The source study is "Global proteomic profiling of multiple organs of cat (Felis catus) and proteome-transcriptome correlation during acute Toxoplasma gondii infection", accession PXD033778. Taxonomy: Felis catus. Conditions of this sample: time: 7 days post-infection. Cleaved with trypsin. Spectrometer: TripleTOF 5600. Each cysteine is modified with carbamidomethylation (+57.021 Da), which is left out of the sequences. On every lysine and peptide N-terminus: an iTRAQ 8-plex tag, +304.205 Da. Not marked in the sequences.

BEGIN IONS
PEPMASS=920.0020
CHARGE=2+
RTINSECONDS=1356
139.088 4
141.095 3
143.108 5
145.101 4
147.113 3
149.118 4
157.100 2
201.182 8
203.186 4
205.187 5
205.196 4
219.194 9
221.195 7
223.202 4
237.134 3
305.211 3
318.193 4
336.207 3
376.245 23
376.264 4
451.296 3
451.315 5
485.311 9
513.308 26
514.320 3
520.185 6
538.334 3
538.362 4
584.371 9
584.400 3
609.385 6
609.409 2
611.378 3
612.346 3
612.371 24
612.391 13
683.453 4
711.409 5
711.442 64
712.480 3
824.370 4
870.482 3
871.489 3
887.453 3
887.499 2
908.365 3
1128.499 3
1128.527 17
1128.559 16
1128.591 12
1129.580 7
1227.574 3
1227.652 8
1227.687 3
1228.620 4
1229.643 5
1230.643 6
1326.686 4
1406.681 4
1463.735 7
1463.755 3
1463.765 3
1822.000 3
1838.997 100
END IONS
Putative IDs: {"AHVVPCFDASK": "99%"}
Molecular formula: C68[13C]14H131N21[15N]2O22S; Calculated monoisotopic mass: 1837.9970 Da; Error: -4.1 ppm; Explained intensity: 61%; Bonds covered: 7 of 10; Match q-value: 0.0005; Protein: Calponin-homology (CH) domain-containing protein (FLNA, A0ABI7VSR4); Position in protein: 1152-1162; Taxon: Felis catus
Peaks accounted for: 305.211: cleaved tag, 376.245: b1, 451.315: y1, 485.311: a2, 513.308: b2, 520.185: PCFD internal, 584.371: a3, 609.385: y3, 612.371: b3, 683.453: a4, 711.442: b4, 871.489: y5, 1128.559: y7, 1227.652: y8, 1230.643: b8, 1326.686: y9, 1463.765: y10, 1838.997: precursor